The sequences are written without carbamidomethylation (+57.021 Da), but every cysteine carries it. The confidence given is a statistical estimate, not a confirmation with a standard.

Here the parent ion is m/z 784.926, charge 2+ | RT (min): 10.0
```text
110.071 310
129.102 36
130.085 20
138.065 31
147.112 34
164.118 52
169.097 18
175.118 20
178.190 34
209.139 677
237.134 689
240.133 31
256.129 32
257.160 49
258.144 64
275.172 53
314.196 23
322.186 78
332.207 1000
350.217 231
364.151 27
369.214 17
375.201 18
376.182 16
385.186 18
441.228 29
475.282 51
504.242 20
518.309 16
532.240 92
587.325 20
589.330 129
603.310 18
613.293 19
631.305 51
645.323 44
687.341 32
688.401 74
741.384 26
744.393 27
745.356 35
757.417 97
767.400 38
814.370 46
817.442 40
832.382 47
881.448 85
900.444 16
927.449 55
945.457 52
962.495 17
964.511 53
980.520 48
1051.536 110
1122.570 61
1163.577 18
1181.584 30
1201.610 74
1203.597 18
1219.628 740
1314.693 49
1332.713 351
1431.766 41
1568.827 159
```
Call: HVLPASFEVNSLQK
Probability correct: 0.99
Competing matches: none found
PTMs: none; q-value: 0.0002; Order not shown by the fragments: none
Peak identities:
- 110.071: H immonium
- 129.102: y1-H2O
- 130.085: y1-NH3
- 147.112: y1
- 169.097: int. PA
- 209.139: a2
- 237.134: b2
- 256.129: int. PAS
- 257.160: y2-H2O
- 258.144: y2-NH3
- 275.172: y2
- 332.207: b3-H2O
- 350.217: b3
- 364.151: int. SFE
- 369.214: int. LPAS
- 441.228: b8++
- 475.282: y4
- 518.309: b5
- 532.240: int. PASFE
- 587.325: b6-H2O
- 589.330: y5
- 631.305: int. PASFEV
- 688.401: y6
- 817.442: y7
- 881.448: b8
- 962.495: b9-H2O
- 964.511: y8
- 980.520: b9
- 1051.536: y9
- 1122.570: y10
- 1163.577: b11-H2O
- 1181.584: b11
- 1201.610: y11-H2O
- 1219.628: y11
- 1314.693: y12-H2O
- 1332.713: y12
- 1431.766: y13

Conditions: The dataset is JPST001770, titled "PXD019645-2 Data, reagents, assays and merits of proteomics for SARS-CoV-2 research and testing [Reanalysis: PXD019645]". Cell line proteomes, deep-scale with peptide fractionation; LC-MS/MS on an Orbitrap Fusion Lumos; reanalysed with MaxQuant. Protease for the digest: trypsin. Acquisition was done on Orbitrap Fusion Lumos.